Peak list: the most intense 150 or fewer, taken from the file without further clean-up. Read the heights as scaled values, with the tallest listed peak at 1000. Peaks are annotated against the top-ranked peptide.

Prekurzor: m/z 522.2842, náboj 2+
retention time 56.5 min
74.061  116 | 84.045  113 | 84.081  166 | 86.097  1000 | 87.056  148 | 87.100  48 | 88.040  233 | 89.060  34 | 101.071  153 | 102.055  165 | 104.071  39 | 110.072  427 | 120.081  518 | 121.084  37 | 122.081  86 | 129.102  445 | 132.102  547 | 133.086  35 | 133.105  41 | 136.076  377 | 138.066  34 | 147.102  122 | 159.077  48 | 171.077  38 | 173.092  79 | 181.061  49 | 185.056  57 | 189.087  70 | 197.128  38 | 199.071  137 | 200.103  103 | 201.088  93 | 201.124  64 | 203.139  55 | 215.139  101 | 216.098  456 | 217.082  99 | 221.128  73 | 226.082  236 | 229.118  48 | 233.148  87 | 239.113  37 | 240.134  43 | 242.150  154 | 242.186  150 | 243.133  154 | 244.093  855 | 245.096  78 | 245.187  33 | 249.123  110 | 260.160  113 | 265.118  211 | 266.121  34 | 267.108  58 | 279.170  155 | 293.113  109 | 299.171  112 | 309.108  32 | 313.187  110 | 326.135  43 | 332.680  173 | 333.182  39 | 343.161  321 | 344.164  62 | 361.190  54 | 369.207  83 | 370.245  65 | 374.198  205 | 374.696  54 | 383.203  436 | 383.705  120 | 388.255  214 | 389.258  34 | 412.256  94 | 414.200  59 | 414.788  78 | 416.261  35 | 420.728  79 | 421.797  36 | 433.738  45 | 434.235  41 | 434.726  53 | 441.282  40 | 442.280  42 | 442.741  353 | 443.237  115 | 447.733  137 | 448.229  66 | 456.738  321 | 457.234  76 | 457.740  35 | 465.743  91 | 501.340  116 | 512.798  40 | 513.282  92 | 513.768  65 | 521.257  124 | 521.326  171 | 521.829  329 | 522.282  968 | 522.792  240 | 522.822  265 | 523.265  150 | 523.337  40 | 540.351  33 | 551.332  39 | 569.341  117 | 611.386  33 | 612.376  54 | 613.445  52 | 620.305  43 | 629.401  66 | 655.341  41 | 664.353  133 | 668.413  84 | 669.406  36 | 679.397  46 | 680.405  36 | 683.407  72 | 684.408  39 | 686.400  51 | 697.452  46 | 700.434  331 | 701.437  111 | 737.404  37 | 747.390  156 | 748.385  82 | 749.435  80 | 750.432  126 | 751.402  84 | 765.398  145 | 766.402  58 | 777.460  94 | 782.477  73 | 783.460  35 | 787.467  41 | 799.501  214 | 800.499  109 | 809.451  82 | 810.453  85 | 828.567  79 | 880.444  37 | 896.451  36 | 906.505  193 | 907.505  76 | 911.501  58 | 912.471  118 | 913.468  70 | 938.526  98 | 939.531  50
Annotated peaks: [(74.06, "Imm-T"), (84.05, "Imm-E-H2O"), (86.10, "Imm-L/I"), (87.10, "Imm-L/I iso1"), (101.07, "Imm-Q"), (102.06, "Imm-E"), (110.07, "Imm-H"), (120.08, "Imm-F"), (121.08, "Imm-F iso1"), (132.10, "y1"), (133.11, "y1 iso1"), (239.11, "a2"), (267.11, "b2"), (279.17, "y2"), (332.68, "b5^2"), (333.18, "b5^2 iso1"), (374.20, "b6-H2O^2"), (374.70, "b6-H2O^2 iso1"), (383.20, "b6^2"), (383.71, "b6^2 iso1"), (447.73, "b7-H2O^2"), (448.23, "b7-NH3^2"), (456.74, "b7^2"), (513.28, "prec-H2O^2"), (513.77, "prec-NH3^2"), (522.28, "prec^2"), (664.35, "b5"), (737.40, "a6"), (747.39, "b6-H2O"), (765.40, "b6"), (766.40, "b6 iso1"), (777.46, "y6"), (906.51, "y7"), (907.51, "y7 iso1"), (912.47, "b7"), (913.47, "b7 iso1")]
Candidate: HERLQTFL
Confidence: 0.99
Also possible: n/a
Modifications: none
Monoisotopic mass: 1042.5560 Da
Precursor error: -2.0 ppm
Explained intensity: 37%
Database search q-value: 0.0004
Taxon: Homo sapiens
Likely co-fragmented peptide: NEVAQLKQL, 2+, precursor 521.80. Ions: b2 244.09, y2 260.16, b3 343.16, y3 388.26, b4 414.20, y4 501.34, y5 629.40, b6 655.34, y6 700.43, y7 799.50

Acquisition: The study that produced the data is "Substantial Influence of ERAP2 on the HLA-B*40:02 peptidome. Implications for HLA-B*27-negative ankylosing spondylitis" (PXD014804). The origin of the sample is Homo sapiens. Recorded for this sample: strain: HMy2.C1R transfected with HLA-B*40:02; material: B lymphoblastoid cells; extract: HLA class I-bound peptides (W6/32 immunoaffinity, acid elution). These peptides were analyzed without prior protease digestion. The mass spectrometer used was Q Exactive, with HCD as the fragmentation method.